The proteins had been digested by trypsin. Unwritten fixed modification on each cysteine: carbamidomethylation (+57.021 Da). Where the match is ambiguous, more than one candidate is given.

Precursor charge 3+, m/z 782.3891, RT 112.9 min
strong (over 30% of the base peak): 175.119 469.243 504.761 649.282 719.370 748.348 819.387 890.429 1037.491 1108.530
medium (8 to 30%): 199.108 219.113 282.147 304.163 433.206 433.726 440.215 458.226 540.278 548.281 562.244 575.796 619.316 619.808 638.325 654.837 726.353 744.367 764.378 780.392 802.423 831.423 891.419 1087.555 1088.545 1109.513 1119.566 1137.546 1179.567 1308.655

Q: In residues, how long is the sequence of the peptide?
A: 23 amino acid residues.

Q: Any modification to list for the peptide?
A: No modification to report.

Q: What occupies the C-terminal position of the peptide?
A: Arginine [R].

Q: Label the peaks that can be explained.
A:
* 175.12 = y1
* 304.16 = y2
* 433.21 = y3
* 562.24 = y4
* 649.28 = y5
* 748.35 = y6
* 819.39 = y7
* 890.43 = y8
* 1037.49 = y9
* 1108.53 = y10
* 1179.57 = y11
* 458.23 = b5
* 1308.66 = b14
* 440.22 = b5-H2O
* 199.11 = int(PT)
* 219.11 = int(AF)
* 638.33 = int(PINQNA)

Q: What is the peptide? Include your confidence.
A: SAPTTPINQNAAAAFAAVSEEER (confident)

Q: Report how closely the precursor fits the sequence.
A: Error in ppm: +6.8 (calculated m/z 782.3838).